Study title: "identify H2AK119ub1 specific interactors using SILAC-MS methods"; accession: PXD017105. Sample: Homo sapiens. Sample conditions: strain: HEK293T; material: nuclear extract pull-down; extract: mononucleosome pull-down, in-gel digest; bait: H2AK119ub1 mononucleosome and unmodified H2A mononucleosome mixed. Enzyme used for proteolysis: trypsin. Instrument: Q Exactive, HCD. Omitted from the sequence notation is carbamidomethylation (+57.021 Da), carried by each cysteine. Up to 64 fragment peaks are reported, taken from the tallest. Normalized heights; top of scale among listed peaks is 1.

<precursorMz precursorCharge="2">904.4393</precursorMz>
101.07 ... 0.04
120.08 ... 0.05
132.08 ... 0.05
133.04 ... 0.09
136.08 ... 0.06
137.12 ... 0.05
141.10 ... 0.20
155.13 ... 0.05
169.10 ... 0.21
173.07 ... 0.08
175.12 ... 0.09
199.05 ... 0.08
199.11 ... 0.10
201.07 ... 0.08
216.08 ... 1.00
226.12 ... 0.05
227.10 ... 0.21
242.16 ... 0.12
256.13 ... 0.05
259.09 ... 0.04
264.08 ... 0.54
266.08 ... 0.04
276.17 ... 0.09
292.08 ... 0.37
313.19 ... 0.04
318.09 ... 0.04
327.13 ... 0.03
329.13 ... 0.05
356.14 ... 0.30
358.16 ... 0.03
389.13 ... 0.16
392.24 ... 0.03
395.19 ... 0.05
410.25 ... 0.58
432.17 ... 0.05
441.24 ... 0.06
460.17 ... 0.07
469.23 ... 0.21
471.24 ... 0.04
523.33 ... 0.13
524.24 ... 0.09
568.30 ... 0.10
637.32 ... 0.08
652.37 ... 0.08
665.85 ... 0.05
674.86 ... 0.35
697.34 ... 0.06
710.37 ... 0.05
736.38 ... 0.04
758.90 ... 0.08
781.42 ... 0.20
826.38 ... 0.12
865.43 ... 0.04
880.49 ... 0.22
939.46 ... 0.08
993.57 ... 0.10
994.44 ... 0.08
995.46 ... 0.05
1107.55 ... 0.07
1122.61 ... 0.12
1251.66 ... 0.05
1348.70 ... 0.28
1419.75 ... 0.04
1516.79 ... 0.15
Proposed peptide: CMPAPEEIVEELPASK(+8.01)
Assignment confidence: 0.99
Runners-up: nothing close
PTMs: a heavy SILAC label on K16
Elemental formula: C71[13C]6H126N16[15N]2O27S2
Monoisotopic mass: 1806.8623 Da
Error: +1.0 ppm
Share of listed intensity explained: 71%
Bonds covered: 14 of 15
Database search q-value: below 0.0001
Protein match: Proliferation marker protein Ki-67 (MKI67, P46013)
Protein's organism: Homo sapiens
Order not shown by the fragments: C1-M2
Marked peaks:
101.07 ... 0.04 unassigned
120.08 ... 0.05 unassigned
132.08 ... 0.05 unassigned
133.04 ... 0.09 a1
136.08 ... 0.06 unassigned
137.12 ... 0.05 y1-H2O
141.10 ... 0.20 PA-CO internal
155.13 ... 0.05 y1
169.10 ... 0.21 PA internal
173.07 ... 0.08 unassigned
175.12 ... 0.09 unassigned
199.05 ... 0.08 unassigned
199.11 ... 0.10 PE-CO internal
201.07 ... 0.08 unassigned
216.08 ... 1.00 unassigned
226.12 ... 0.05 unassigned
227.10 ... 0.21 PE internal
242.16 ... 0.12 y2
256.13 ... 0.05 PAS internal
259.09 ... 0.04 EE internal
264.08 ... 0.54 a2
266.08 ... 0.04 unassigned
276.17 ... 0.09 unassigned
292.08 ... 0.37 b2
313.19 ... 0.04 y3
318.09 ... 0.04 unassigned
327.13 ... 0.03 unassigned
329.13 ... 0.05 unassigned
356.14 ... 0.30 PEE internal
358.16 ... 0.03 unassigned
389.13 ... 0.16 b3
392.24 ... 0.03 y4-H2O
395.19 ... 0.05 PAPE internal
410.25 ... 0.58 y4
432.17 ... 0.05 a4
441.24 ... 0.06 unassigned
460.17 ... 0.07 b4
469.23 ... 0.21 PEEI internal
471.24 ... 0.04 EEIV internal
523.33 ... 0.13 y5
524.24 ... 0.09 PAPEE internal
568.30 ... 0.10 PEEIV internal
637.32 ... 0.08 PAPEEI internal
652.37 ... 0.08 y6
665.85 ... 0.05 y12-H2O++
674.86 ... 0.35 y12++
697.34 ... 0.06 PEEIVE internal
710.37 ... 0.05 y13++
736.38 ... 0.04 unassigned
758.90 ... 0.08 y14++
781.42 ... 0.20 y7
826.38 ... 0.12 unassigned
865.43 ... 0.04 unassigned
880.49 ... 0.22 y8
939.46 ... 0.08 unassigned
993.57 ... 0.10 y9
994.44 ... 0.08 unassigned
995.46 ... 0.05 unassigned
1107.55 ... 0.07 unassigned
1122.61 ... 0.12 y10
1251.66 ... 0.05 y11
1348.70 ... 0.28 y12
1419.75 ... 0.04 y13
1516.79 ... 0.15 y14